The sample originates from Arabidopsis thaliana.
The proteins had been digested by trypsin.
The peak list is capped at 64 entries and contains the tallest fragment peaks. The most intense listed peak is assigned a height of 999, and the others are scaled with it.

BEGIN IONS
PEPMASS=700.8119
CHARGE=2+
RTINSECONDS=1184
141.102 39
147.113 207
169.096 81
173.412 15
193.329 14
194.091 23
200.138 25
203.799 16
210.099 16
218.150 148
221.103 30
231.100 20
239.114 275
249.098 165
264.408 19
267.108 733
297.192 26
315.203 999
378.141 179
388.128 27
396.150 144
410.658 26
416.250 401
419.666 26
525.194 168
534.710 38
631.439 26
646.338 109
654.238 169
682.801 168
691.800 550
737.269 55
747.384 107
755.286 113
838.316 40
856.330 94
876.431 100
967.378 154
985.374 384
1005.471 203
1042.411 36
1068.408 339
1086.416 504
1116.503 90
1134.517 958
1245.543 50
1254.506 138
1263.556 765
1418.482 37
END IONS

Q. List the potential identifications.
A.
1) HEEEETTETPAK: 99%

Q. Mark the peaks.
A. int PA-CO (141.102) | y1 (147.113) | int PA (169.096) | y2-H2O (200.138) | y2 (218.150) | a2 (239.114) | b2-H2O (249.098) | b2 (267.108) | y3-H2O (297.192) | y3 (315.203) | b6 2+ (378.141) | b3 (396.150) | y4 (416.250) | b7-H2O 2+ (419.666) | b4 (525.194) | b9-H2O 2+ (534.710) | y6 (646.338) | b5 (654.238) | prec-H2O 2+ (691.800) | b6-H2O (737.269) | y7 (747.384) | b6 (755.286) | b7-H2O (838.316) | b7 (856.330) | y8 (876.431) | b8 (985.374) | y9 (1005.471) | b9-H2O (1068.408) | b9 (1086.416) | y10-H2O (1116.503) | y10 (1134.517) | y11-H2O (1245.543) | b11 (1254.506) | y11 (1263.556)

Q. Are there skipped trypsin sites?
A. None.

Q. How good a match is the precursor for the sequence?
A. The calculated value is m/z 700.8124, and the resulting error is -0.8 ppm.

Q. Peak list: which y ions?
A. y1, y2, y3, y4, y6, y7, y8, y9, y10 and y11.

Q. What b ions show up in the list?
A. b2, b3, b4, b5, b6, b7, b8, b9 and b11.